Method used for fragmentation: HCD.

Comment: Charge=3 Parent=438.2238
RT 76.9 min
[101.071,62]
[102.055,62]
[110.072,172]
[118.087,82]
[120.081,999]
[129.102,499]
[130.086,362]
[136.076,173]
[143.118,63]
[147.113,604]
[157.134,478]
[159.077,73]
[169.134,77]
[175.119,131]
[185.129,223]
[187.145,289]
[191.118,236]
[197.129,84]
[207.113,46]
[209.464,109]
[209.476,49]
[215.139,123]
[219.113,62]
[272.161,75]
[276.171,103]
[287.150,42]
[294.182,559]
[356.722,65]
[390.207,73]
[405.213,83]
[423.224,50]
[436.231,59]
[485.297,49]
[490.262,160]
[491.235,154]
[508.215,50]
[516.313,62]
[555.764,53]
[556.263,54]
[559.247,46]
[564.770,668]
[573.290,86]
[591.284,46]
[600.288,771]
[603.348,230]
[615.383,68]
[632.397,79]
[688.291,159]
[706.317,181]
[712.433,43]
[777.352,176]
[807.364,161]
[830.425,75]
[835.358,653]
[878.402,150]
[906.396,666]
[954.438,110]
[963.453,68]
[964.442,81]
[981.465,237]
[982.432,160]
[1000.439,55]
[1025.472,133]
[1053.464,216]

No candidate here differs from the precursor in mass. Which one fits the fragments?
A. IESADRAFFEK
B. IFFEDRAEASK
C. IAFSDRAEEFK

IAFSDRAEEFK (C). The counts of b and y ions that match are 3 for A, 2 for B and 9 for C.

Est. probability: 0.99
Matched peaks: {"102.055": "imm. E", "120.081": "imm. F", "129.102": "y1-18", "130.086": "y1-17", "147.113": "y1", "157.134": "a2", "185.129": "b2", "191.118": "internal-AF-28", "219.113": "internal-AF", "276.171": "y2-18", "294.182": "y2", "390.207": "y6^2", "405.213": "y3-18", "423.224": "y3", "491.235": "y8^2", "555.764": "y9-18^2", "556.263": "y9-17^2", "564.770": "y9^2", "591.284": "y10-18^2", "600.288": "y10^2", "963.453": "y8-18", "964.442": "y8-17", "981.465": "y8"}